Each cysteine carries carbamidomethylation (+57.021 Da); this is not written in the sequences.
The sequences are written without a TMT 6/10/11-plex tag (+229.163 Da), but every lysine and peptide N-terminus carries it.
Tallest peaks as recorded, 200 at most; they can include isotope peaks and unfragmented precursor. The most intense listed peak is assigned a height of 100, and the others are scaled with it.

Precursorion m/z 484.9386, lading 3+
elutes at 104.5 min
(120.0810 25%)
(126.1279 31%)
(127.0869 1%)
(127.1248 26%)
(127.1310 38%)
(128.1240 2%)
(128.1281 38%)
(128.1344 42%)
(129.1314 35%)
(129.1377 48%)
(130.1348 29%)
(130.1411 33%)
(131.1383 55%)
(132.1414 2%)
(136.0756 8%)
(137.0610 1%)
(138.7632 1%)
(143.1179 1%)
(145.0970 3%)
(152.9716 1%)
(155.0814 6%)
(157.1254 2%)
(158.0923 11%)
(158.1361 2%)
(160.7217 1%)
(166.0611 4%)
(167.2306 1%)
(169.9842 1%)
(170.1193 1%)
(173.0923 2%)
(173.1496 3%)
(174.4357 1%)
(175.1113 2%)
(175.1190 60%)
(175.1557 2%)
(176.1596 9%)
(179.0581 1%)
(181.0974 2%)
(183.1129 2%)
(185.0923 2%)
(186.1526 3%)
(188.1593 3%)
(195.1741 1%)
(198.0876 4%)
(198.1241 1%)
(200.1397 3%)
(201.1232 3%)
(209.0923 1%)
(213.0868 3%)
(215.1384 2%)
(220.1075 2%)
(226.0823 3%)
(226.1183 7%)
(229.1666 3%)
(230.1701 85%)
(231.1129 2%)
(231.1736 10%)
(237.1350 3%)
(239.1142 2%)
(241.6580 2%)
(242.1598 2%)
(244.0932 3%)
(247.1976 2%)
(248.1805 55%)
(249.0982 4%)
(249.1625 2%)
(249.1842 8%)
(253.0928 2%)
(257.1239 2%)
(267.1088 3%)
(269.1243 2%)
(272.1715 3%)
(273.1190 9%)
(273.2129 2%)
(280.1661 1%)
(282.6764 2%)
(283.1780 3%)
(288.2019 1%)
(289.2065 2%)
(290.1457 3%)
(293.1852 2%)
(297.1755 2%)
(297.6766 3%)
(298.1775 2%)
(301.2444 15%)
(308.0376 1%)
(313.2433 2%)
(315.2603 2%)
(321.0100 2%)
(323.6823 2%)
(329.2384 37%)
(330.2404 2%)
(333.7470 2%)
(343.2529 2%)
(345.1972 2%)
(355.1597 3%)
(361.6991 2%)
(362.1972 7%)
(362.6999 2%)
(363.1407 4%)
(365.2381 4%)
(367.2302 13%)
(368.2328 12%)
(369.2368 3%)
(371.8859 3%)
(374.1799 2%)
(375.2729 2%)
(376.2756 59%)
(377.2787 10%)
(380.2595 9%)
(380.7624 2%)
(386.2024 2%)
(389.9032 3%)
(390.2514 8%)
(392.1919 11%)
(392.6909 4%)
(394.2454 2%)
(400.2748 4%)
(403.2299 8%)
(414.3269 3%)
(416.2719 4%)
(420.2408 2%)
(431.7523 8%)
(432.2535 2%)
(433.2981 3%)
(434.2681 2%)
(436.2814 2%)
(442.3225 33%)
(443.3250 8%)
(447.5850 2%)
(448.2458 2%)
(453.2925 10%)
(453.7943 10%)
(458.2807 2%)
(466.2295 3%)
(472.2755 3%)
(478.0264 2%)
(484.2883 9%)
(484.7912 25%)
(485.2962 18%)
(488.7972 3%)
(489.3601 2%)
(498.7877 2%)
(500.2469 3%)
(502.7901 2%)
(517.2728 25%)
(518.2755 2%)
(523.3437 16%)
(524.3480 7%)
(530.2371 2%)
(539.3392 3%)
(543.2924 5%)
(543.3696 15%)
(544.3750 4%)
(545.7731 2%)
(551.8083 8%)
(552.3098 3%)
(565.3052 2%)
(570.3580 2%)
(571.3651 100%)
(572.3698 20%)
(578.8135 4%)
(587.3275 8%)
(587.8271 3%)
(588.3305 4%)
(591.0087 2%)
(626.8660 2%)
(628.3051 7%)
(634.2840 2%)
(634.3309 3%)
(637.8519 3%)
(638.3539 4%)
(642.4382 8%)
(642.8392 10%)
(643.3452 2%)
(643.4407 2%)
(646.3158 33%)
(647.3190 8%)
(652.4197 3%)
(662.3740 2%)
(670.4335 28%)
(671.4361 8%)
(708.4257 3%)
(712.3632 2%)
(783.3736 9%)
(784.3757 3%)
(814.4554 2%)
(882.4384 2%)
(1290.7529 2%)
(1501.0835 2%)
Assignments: [(126.1279, "reporter"), (127.1248, "reporter"), (127.1310, "reporter"), (128.1240, "reporter"), (128.1281, "reporter"), (128.1344, "reporter"), (129.1314, "reporter"), (129.1377, "reporter"), (130.1348, "reporter"), (130.1411, "reporter"), (131.1383, "reporter"), (132.1414, "reporter 13C"), (137.0610, "y2-NH3²⁺"), (158.0923, "y1-NH3"), (175.1190, "y1"), (226.0823, "int. EN-H2O"), (230.1701, "tag ion"), (231.1736, "tag ion 13C"), (237.1350, "int. VH"), (239.1142, "int. HE-CO"), (244.0932, "int. EN"), (249.0982, "int. HE-H2O"), (267.1088, "int. HE"), (273.1190, "y2-NH3"), (290.1457, "y2"), (301.2444, "a1"), (329.2384, "b1"), (330.2404, "b1 13C"), (386.2024, "y3-NH3"), (392.1919, "y6²⁺"), (392.6909, "y6²⁺ 13C"), (403.2299, "y3"), (414.3269, "a2"), (442.3225, "b2"), (443.3250, "b2 13C"), (500.2469, "y4-NH3"), (517.2728, "y4"), (518.2755, "y4 13C"), (543.3696, "a3"), (544.3750, "a3 13C"), (571.3651, "b3"), (572.3698, "b3 13C"), (628.3051, "y5-H2O"), (642.4382, "a4"), (643.4407, "a4 13C"), (646.3158, "y5"), (647.3190, "y5 13C"), (652.4197, "b4-H2O"), (670.4335, "b4"), (671.4361, "b4 13C"), (783.3736, "y6"), (784.3757, "y6 13C"), (882.4384, "y7")]
Likeliest peptide: VLEVHENLDR (confident)
Modified residues: only the fixed ones; Monoisotopic mass: 1451.7935 Da; Precursor mass error: +0.3 ppm; Intensity explained: 61%; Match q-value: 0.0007; Organism: Homo sapiens; Neutral mass: 1451.794 Da; Residues whose order the peaks leave open: none

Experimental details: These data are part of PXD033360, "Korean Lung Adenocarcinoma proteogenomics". The sample was obtained from Homo sapiens. Protein digestion was performed with trypsin. Peptides were fragmented with HCD and the spectra were recorded on Q Exactive.